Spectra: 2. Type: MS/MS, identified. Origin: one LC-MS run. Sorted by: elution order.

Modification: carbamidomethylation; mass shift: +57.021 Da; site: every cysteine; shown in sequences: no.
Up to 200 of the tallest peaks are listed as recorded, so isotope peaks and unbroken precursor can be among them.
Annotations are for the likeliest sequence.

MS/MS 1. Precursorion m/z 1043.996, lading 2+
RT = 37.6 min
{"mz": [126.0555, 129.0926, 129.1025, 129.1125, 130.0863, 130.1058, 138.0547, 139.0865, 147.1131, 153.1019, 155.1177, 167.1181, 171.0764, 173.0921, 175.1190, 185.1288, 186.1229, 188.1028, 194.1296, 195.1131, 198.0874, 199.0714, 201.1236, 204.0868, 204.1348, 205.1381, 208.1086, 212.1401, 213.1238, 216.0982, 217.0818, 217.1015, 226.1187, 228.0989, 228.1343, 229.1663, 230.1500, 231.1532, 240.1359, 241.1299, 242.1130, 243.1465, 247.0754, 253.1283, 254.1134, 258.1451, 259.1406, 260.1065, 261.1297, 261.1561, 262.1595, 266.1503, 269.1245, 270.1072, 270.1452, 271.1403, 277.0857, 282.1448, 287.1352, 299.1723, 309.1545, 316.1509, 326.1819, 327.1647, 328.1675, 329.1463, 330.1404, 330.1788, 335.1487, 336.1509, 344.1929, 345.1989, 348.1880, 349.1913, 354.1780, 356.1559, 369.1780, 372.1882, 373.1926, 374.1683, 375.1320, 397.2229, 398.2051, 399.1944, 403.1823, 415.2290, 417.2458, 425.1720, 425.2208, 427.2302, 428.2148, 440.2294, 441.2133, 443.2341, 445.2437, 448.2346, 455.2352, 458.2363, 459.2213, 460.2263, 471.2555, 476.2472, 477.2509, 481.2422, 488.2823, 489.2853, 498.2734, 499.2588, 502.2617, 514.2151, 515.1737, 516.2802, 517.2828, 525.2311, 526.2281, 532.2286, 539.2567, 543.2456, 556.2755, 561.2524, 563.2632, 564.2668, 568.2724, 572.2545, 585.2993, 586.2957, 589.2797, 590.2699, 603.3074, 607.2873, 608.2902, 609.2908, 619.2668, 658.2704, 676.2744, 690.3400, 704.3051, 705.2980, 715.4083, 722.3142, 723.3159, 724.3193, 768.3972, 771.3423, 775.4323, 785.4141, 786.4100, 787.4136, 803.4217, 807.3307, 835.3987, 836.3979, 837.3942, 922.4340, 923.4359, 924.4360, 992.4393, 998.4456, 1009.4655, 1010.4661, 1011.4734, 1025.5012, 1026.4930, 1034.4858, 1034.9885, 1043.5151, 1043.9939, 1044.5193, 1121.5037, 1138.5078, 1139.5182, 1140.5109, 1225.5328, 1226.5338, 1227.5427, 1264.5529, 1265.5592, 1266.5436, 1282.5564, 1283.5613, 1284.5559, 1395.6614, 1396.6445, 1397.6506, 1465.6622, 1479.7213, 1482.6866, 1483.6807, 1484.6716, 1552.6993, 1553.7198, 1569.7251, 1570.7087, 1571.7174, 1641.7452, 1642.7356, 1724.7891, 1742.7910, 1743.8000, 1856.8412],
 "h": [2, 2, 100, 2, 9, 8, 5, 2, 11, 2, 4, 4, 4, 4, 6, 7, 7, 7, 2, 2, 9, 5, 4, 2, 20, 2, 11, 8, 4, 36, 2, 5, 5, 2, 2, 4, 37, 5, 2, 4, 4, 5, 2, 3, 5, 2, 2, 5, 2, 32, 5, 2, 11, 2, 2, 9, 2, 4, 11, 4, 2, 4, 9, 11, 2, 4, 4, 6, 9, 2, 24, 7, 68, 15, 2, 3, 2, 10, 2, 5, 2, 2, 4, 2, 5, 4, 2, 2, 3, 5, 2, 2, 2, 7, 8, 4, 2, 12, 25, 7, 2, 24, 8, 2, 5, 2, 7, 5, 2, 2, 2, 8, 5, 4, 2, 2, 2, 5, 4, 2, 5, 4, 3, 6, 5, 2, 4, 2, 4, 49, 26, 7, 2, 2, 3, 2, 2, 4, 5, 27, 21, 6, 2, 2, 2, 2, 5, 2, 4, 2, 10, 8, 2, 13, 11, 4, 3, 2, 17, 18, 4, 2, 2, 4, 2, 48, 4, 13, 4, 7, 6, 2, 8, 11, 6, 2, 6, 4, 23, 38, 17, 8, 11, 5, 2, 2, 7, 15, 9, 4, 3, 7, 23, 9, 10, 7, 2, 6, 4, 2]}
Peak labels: 129.10 = y1-H2O; 348.19 = y4; 607.29 = y6; 1283.56 = y13 isotope; 230.15 = b2; 216.10 = int. NT; 261.16 = y3; 722.31 = y7; 608.29 = y6 isotope; 459.22 = y5-NH3; 476.25 = y5; 344.19 = b3; 1282.56 = y13; 723.32 = y7 isotope; 204.13 = y2; 1010.47 = y10 isotope; 1284.56 = y13 2nd isotope; 1009.47 = y10; 349.19 = y4 isotope; 1483.68 = y15 isotope; 922.43 = y9; 458.24 = y5-H2O; 147.11 = y1; 287.14 = int. NTA; 1226.53 = y12 isotope; 923.44 = y9 isotope; 269.12 = int. NTA-H2O; 327.16 = b3-NH3; 835.40 = y8; 198.09 = int. NT-H2O; 326.18 = b3-H2O; 130.09 = y1-NH3; 1484.67 = y15 2nd isotope; 477.25 = y5 isotope; 212.14 = b2-H2O; 130.11 = y1-H2O isotope; 836.40 = y8 isotope; 445.24 = b4; 1225.53 = y12; 516.28 = b5; 609.29 = y6 2nd isotope; 188.10 = int. NT-CO; 1138.51 = y11; 186.12 = y2-H2O; 1482.69 = y15; 460.23 = y5-NH3 isotope; 1569.73 = y16; 345.20 = b3 isotope; 498.27 = b5-H2O; 1265.56 = y13-H2O isotope; 1139.52 = y11 isotope; 330.18 = y4-H2O; 724.32 = y7 2nd isotope; 1227.54 = y12 2nd isotope; 231.15 = b2 isotope; 374.17 = int. NTAS; 262.16 = y3 isotope; 427.23 = b4-H2O; 585.30 = b6-H2O; 260.11 = int. MQ; 517.28 = b5 isotope; 199.07 = int. SE-H2O; 243.15 = y3-H2O; 786.41 = b8-NH3; 217.10 = int. NT isotope; 488.28 = a5; 403.18 = int. SSLD; 1034.49 = parent-NH3++; 1011.47 = y10 2nd isotope; 603.31 = b6; 415.23 = int. KNTA; 1552.70 = y16-NH3; 589.28 = y6-H2O; 803.42 = b8; 316.15 = int. SLD; 201.12 = int. SL; 173.09 = int. TA; 213.12 = b2-NH3; 330.14 = int. QSGG; 924.44 = y9 2nd isotope; 992.44 = y10-NH3; 417.25 = a4; 489.29 = a5 isotope; 375.13 = int. DMQ; 775.43 = a8; 240.14 = int. SLG-H2O; 690.34 = b7; 428.21 = b4-NH3; 1034.99 = parent-NH3++ isotope; 704.31 = y7-H2O; 205.14 = y2 isotope; 258.15 = int. SLG; 217.08 = int. SE; 247.08 = int. DM; 837.39 = y8 2nd isotope; 328.17 = b3-NH3 isotope; 785.41 = b8-H2O; 1465.66 = y15-NH3; 1264.55 = y13-H2O; 787.41 = b8-NH3 isotope
Proposed sequence: TKNTASSLGSESSLDMQSGGK via the M+2 peak
Confidence: very high
Modifications: none; Bond coverage: 19 of 20; From protein: Uncharacterized protein TP-0789 domain-containing protein (TDE_0468, Q73QH5)

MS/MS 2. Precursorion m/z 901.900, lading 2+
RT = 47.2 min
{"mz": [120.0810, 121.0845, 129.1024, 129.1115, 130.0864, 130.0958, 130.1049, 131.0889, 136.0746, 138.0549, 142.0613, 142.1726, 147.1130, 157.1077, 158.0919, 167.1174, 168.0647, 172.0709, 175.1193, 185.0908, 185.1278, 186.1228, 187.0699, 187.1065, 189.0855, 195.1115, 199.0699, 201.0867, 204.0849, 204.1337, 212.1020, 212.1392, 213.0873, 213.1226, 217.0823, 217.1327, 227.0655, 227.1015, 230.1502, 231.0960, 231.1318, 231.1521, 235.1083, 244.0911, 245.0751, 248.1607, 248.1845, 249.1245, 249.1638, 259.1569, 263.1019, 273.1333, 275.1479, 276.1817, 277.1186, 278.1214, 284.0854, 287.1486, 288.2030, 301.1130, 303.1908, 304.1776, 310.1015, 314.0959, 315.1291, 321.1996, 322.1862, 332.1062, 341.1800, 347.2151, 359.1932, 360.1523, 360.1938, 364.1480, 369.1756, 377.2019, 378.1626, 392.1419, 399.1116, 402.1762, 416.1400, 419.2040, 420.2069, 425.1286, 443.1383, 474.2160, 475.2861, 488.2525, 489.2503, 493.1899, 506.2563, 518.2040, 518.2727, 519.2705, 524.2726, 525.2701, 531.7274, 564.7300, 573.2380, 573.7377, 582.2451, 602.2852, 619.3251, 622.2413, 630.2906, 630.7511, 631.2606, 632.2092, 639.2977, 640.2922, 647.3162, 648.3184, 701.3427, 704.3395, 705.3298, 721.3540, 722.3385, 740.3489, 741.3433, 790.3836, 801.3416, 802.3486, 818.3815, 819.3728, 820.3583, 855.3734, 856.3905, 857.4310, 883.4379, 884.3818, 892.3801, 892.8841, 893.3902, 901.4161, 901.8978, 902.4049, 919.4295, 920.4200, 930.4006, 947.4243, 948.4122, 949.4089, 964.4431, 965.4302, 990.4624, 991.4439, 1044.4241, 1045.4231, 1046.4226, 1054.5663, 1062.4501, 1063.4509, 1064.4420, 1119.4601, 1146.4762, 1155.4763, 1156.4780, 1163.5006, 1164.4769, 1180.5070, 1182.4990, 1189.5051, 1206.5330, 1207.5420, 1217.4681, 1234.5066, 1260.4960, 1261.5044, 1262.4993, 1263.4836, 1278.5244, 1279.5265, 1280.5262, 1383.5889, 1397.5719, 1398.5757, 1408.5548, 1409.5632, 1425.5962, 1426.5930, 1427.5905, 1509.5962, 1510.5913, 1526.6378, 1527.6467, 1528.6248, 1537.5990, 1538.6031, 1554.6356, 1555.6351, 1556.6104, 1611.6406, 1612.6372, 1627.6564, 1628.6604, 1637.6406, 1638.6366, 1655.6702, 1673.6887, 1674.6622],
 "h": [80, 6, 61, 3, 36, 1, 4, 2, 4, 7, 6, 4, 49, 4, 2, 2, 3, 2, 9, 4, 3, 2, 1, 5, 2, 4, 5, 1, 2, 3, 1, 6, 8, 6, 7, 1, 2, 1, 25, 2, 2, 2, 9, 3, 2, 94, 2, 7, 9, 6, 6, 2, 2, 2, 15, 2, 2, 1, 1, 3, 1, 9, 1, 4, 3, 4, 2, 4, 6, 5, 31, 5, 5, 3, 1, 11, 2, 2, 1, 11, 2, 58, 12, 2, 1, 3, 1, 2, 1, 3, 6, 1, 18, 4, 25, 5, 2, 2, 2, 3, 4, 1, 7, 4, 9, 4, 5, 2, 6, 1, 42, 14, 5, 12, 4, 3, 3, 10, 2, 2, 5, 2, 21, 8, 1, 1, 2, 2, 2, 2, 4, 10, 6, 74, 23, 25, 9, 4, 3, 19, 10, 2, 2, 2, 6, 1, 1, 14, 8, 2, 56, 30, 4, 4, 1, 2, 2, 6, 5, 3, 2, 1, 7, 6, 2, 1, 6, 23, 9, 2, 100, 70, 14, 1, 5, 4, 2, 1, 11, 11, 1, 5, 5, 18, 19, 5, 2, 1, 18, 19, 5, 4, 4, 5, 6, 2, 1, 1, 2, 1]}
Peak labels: 1278.52 = b11; 248.16 = y2; 120.08 = immonium F; 1279.53 = b11 isotope; 129.10 = y1-H2O; 419.20 = b3; 1062.45 = b9; 147.11 = y1; 647.32 = b5; 130.09 = y1-NH3; 359.19 = y3-H2O; 1063.45 = b9 isotope; 230.15 = y2-H2O; 524.27 = y4; 1261.50 = b11-NH3; 818.38 = b7; 1527.65 = a13 isotope; 947.42 = b8; 1555.64 = b13 isotope; 1526.64 = a13; 1554.64 = b13; 518.27 = b4; 277.12 = int. FE; 1045.42 = b9-NH3; 1280.53 = b11 2nd isotope; 648.32 = b5 isotope; 420.21 = b3 isotope; 704.34 = b6; 1425.60 = b12; 1426.59 = b12 isotope; 377.20 = y3; 402.18 = b3-NH3; 892.88 = parent-NH3++; 740.35 = y6; 235.11 = int. FD-CO; 1262.50 = b11-NH3 isotope; 304.18 = b2; 249.16 = y2 isotope; 919.43 = a8; 630.29 = b5-NH3; 213.09 = int. ET-H2O; 1046.42 = b9-NH3 isotope; 217.08 = int. DT; 619.33 = a5; 249.12 = int. FE-CO; 893.39 = parent-NH3++ isotope; 121.08 = immonium F isotope; 639.30 = y5; 1163.50 = b10; 263.10 = int. FD; 1628.66 = y14-NH3; 199.07 = int. DT-H2O; 360.19 = y3-H2O isotope; 301.11 = int. EGN; 244.09 = int. NE; 493.19 = int. TDFE; 129.11 = a1; 474.22 = b8++; 573.74 = b10-NH3++; 364.15 = int. TDF; 930.40 = b8-NH3; 722.34 = y6-H2O; 278.12 = int. FE isotope; 172.07 = int. GN; 1537.60 = b13-NH3; 131.09 = y1-NH3 isotope; 227.07 = int. ED-H2O; 790.38 = a7; 1155.48 = y10; 231.13 = y2-NH3; 231.10 = int. ET; 1156.48 = y10 isotope; 245.08 = int. ED; 531.73 = b9++; 231.15 = y2-H2O isotope; 189.09 = int. DT-CO; 416.14 = int. GNED; 276.18 = a2; 1146.48 = b10-NH3; 287.15 = b2-NH3; 187.07 = int. EG; 1655.67 = b14; 855.37 = y7; 1538.60 = b13-NH3 isotope; 1383.59 = y12; 1427.59 = b12 2nd isotope
Proposed sequence: RFDVEGNEDTDFETK via the M+1 peak
Confidence: very high
Modifications: none; Bond coverage: 13 of 14; From protein: Lipoprotein (TDE_2104, Q73KW3)

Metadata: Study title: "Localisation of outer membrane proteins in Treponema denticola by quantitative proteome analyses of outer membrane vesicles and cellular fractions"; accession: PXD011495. Sampled organism(s): Treponema denticola ATCC 35405. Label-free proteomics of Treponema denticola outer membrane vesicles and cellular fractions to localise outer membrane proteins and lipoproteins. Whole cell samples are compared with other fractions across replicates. Recorded for this sample: strain: ATCC 35405. Proteins were cut into peptides with trypsin. The spectra come from Q Exactive, and fragmentation was by HCD.